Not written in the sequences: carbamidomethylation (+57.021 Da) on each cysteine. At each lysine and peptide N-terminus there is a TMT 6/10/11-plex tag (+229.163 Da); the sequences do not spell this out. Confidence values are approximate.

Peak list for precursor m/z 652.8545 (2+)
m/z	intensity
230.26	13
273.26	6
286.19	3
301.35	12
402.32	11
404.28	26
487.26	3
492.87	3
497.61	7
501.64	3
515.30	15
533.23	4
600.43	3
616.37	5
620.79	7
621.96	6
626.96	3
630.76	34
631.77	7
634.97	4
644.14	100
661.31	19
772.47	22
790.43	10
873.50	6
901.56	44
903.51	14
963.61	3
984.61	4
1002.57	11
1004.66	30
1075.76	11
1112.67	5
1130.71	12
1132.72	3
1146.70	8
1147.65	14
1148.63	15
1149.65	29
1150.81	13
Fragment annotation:
  273.26 a_1
  286.19 y_2-NH3
  301.35 b_1
  402.32 b_2
  404.28 y_3
  487.26 a_3
  515.30 b_3 or y_4-H2O
  533.23 y_4
  616.37 a_4
  644.14 parent-H2O^2
  661.31 y_5
  772.47 b_5
  790.43 y_6
  873.50 a_6
  901.56 b_6
  903.51 y_7
  984.61 b_7-H2O
  1002.57 b_7
  1004.66 y_8
  1112.67 b_8-H2O
  1130.71 b_8
Proposed peptides:
1. ATLEQETQR (confidence 99%)
Mods: only the fixed ones
Matched intensity: 66%
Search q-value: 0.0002
Protein match: Coiled-coil domain-containing protein (DUF2037) (PAPYR_3287, A0ABQ8UQC3)
Observed mass: 1303.694 Da
Stretches of unproven order: none

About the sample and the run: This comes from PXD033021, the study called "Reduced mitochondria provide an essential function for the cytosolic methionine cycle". The sample was prepared from Paratrimastix pyriformis. Differential centrifugation fractions (9 pellets plus cytosol); SP3 trypsin digestion; TMT10plex labelling; pooled and high-pH reversed-phase fractionated into 8 fractions; nanoLC on 50 cm EASY-Spray column, Orbitrap Fusion SPS-MS3. Recorded for this sample: material: cells; tmt channels: differential centrifugation subcellular fractions (LOPIT). The digestion used trypsin. Spectra were recorded on Orbitrap Fusion using CID fragmentation. Fragment masses are of low resolution, good to about 0.5 m/z.